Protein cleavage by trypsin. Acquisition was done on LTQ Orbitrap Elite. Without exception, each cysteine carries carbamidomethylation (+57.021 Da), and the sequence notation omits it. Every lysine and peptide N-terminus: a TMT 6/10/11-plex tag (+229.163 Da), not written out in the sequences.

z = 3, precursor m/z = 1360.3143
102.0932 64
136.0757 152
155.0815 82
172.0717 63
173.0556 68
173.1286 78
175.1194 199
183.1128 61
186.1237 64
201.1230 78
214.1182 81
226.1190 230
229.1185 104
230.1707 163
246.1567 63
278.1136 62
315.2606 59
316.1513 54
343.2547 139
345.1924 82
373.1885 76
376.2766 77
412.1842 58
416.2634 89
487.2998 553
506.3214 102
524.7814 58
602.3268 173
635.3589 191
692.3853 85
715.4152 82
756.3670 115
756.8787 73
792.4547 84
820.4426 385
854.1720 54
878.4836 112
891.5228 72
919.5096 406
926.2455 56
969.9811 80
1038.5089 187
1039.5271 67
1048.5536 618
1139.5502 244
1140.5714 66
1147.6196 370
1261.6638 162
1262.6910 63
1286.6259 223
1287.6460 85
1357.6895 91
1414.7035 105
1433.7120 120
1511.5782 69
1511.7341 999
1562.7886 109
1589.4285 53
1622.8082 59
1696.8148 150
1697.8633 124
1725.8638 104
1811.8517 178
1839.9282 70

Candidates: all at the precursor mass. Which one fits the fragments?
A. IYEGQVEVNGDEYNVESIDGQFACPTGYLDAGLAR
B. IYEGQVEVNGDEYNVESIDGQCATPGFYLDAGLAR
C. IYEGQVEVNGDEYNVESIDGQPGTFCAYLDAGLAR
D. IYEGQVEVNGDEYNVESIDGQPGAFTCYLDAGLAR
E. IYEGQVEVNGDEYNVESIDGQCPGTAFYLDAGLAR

D.

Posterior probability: 99%
Assigned peaks:
- y1, 175.1194
- y2, 246.1567
- y4, 416.2634
- y5, 487.2998
- y6, 602.3268
- y7, 715.4152
- y8, 878.4836
- y9, 1038.5089
- y10, 1139.5502
- y11, 1286.6259
- y14, 1511.7341
- y14^2+, 756.3670
- y16, 1696.8148
- y17, 1811.8517
- b1, 343.2547
- b2, 506.3214
- b3, 635.3589
- b4, 692.3853
- b5, 820.4426
- b6, 919.5096
- b7, 1048.5536
- b8, 1147.6196
- b9, 1261.6638
- b11, 1433.7120
- a1, 315.2606
- internal-PG, 155.0815
- internal-NG, 172.0717
- internal-GD, 173.0556
- internal-SI-CO, 173.1286
- internal-SI-H2O, 183.1128
- internal-VN-CO, 186.1237
- internal-SI, 201.1230
- internal-VN, 214.1182
- internal-QP, 226.1190
- internal-VE, 229.1185
- internal-YN, 278.1136
- internal-VES, 316.1513
- internal-PGAF, 373.1885
- Y immonium, 136.0757
- whole tag, 230.1707